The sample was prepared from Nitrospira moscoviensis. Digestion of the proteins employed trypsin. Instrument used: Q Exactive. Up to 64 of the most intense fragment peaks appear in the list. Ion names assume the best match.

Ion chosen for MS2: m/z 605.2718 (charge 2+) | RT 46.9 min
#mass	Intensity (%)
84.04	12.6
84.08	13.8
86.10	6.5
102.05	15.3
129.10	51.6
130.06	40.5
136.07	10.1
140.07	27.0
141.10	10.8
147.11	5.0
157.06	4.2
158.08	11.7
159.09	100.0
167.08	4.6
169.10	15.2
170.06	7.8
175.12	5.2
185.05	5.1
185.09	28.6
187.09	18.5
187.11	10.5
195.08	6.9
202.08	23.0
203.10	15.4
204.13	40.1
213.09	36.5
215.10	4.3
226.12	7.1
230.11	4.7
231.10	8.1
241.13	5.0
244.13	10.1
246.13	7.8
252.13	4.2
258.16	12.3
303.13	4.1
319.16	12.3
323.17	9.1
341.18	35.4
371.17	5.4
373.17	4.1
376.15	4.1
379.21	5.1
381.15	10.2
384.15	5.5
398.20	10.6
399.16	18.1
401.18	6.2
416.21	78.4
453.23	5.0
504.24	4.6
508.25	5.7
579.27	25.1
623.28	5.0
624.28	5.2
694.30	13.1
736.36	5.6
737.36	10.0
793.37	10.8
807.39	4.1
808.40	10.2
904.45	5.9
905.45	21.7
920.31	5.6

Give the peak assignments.
204.13 -> y2, 319.16 -> y3, 416.21 -> y4, 579.27 -> y5, 694.30 -> y6, 793.37 -> y7, 231.10 -> b2, 187.11 -> y2-NH3, 398.20 -> y4-H2O, 213.09 -> b2-H2O, 399.16 -> b3-H2O, 102.05 -> a1, 203.10 -> a2, 215.10 -> int. VD, 244.13 -> int. DK, 341.18 -> int. PDK, 376.15 -> int. DYP, 401.18 -> int. WVD, 504.24 -> int. YPDK, 84.04 -> Imm-E-H2O, 84.08 -> Imm-K-NH3, 136.07 -> Imm-Y, 159.09 -> Imm-W

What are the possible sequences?
ETWVDYPDKG
Assignment confidence: firm, 99%
Could also be: none found
Probably mixed in: SNTPALDEFGR, charge 2, m/z 603.79; its peaks: 175.12 -> y1, 202.08 -> b2, 303.13 -> b3, 379.21 -> y3, 508.25 -> y4, 623.28 -> y5, 736.36 -> y6, 807.39 -> y7, 904.45 -> y8